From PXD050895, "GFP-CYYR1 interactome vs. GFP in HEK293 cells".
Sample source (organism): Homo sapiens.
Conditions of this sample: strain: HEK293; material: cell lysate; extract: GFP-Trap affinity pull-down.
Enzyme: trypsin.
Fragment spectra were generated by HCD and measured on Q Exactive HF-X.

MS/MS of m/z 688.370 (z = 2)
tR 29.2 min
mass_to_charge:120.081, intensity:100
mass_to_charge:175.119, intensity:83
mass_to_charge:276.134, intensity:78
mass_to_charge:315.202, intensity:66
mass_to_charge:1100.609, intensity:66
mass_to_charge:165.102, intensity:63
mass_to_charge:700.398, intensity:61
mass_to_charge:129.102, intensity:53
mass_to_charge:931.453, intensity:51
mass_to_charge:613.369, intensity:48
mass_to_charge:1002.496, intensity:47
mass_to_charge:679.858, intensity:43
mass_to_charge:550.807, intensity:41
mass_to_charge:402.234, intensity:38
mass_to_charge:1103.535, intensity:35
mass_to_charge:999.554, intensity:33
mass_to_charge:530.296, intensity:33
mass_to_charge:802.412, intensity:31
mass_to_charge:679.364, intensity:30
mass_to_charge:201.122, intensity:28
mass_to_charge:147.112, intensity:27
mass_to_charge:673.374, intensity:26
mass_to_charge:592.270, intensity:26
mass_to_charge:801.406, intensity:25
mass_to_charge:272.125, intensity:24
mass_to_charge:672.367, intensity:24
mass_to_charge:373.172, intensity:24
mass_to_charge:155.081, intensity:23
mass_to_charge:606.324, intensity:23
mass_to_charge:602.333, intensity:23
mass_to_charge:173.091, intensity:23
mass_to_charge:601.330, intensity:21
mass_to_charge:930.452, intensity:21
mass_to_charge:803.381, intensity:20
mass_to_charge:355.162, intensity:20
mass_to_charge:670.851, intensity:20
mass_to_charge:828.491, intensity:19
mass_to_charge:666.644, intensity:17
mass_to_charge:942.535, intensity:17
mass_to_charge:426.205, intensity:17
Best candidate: FQTGNKSPEVLR
Posterior probability: 0.99
Alternatives: none in contention
Chemical formula: C60H98N18O19
Calculated monoisotopic mass: 1374.7256 Da
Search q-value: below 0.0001
Measured neutral mass: 1374.725 Da
Stretches of unproven order: F1-Q2, P8-L11
Identified fragments:
F immonium 120.081
y1 175.119
b2 276.134
y10(2+) 550.807
y11-NH3(2+) 606.324
y5 613.369
prec-H2O(2+) 679.364
prec-NH3(2+) 679.858
y6 700.398
y7 828.491
y8 942.535
y9 999.554
y10 1100.609